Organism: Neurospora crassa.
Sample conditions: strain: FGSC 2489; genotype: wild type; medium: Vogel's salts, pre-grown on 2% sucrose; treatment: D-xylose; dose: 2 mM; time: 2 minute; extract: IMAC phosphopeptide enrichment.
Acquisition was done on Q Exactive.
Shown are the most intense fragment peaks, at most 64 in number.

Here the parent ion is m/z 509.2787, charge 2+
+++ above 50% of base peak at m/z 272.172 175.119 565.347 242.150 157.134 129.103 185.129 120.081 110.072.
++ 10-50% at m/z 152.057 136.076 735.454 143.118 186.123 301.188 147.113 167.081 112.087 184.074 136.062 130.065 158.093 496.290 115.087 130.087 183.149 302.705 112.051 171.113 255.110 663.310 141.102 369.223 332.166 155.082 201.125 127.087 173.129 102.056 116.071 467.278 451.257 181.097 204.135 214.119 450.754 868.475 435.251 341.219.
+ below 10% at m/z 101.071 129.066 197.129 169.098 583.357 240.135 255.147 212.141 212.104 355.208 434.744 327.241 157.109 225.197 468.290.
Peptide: ALGLPIT[Phospho]PR (0.98)
PTMs: phosphorylation on T7
Elemental formula: C43H77N12O14P
Theoretical neutral mass: 1016.5420 Da
Error: +0.8 ppm
Bond coverage: 5 of 8
Order not fixed by the main ion series: A1-L2, P5-T7
Labelled peaks:
112.087  Imm-R-17
143.118  int(LG-28)
157.109  y1-18
157.134  a2
158.093  y1-17
171.113  int(LG)
175.119  y1
185.129  b2
242.150  b3
255.147  y2-17
272.172  y2
332.166  y5^2
355.208  y3-98
468.290  y4-98
565.347  y5-98
735.454  y7-98